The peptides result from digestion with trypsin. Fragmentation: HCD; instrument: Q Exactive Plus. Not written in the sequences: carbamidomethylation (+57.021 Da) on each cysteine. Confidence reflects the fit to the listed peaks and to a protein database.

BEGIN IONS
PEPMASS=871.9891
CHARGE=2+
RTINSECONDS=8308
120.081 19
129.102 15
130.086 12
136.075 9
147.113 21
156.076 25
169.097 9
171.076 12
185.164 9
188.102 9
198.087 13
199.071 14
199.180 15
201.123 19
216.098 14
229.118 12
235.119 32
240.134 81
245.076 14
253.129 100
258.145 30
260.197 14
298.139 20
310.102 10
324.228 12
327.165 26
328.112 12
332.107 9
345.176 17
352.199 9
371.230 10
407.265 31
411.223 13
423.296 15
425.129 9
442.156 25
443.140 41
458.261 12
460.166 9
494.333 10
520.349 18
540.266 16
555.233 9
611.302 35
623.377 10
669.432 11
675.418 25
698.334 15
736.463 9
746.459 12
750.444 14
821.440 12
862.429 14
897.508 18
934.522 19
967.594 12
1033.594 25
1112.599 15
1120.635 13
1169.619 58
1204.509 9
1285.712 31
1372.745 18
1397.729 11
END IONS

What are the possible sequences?
GTVISPAELEAPILVPH
Est. probability: 0.99

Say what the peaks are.
253.129 is y2 | 240.134 is b3-H2O | 611.302 is PAELEA internal | 235.119 is y2-H2O | 1285.712 is y12 | 258.145 is b3 | 156.076 is y1 | 675.418 is y6 | 298.139 is PAE internal | 1372.745 is y13 | 520.349 is PILVP internal | 540.266 is PAELE internal | 423.296 is PILV internal | 411.223 is PAEL internal | 324.228 is PIL internal | 746.459 is y7 | 458.261 is b5 | 371.230 is b4 | 352.199 is y3

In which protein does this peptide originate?
Vacuolar protein sorting-associated protein 52 homolog (Vps52, Q8C754), residues 351 to 367.

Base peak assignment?
The peak at m/z 253.129 comes from y2, that is, the last 2 residues (PH), charge 1+.